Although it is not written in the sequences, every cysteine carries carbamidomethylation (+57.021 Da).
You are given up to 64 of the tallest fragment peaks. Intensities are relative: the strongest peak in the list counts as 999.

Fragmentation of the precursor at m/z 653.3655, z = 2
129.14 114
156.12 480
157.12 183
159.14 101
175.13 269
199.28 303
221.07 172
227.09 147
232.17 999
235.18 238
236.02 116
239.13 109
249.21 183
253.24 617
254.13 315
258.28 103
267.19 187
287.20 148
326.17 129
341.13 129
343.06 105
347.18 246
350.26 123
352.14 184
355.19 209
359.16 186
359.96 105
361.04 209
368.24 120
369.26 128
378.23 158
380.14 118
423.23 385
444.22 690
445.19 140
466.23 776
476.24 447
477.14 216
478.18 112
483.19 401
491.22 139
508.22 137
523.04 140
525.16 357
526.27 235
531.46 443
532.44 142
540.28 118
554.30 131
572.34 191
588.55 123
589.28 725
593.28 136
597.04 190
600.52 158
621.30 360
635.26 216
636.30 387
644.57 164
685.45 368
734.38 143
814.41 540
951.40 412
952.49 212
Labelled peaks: 175.13 [y1 +R], 232.17 [y2 +G], 347.18 [y3 +N(+0.98)], 444.22 [y4 +P], 572.34 [y5 +K], 685.45 [y6 +L], 814.41 [y7 +E], 951.40 [y8 +H], 476.24 [y8^2], 540.28 [y9^2 +Q], 597.04 [y10^2 +L], 227.09 [b2 +IL], 355.19 [b3 +Q], 621.30 [b5 +HE], 734.38 [b6 +L], 199.28 [a2], 644.57 [parent-H2O^2], 445.19 [y4 isotope], 952.49 [y8 isotope]
Best hit: ILQHELKPN(+0.98)GR [0.98]
Mods: deamidation on N9
Chemical formula: C57H96N18O17
Monoisotopic mass: 1304.7201 Da
Error: -2.8 ppm
Matched intensity: 38%
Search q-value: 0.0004
Protein match: E3 ubiquitin-protein ligase SMURF1 (SMURF1, Q9HCE7)
Organism: Homo sapiens

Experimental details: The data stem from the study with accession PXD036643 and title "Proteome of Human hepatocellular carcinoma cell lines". The biological material was derived from Homo sapiens. Sample details: run type: fraction series; strain: HCCLM3; material: cultured cells; health: hepatocellular carcinoma; medium: DMEM with 10% fetal bovine serum; extract: whole-cell lysate tryptic peptides, high-pH reversed-phase fractionated; fraction: 4. The proteins underwent trypsin digestion. Acquired on Q Exactive HF with HCD. Fragment tolerance: 0.5 m/z.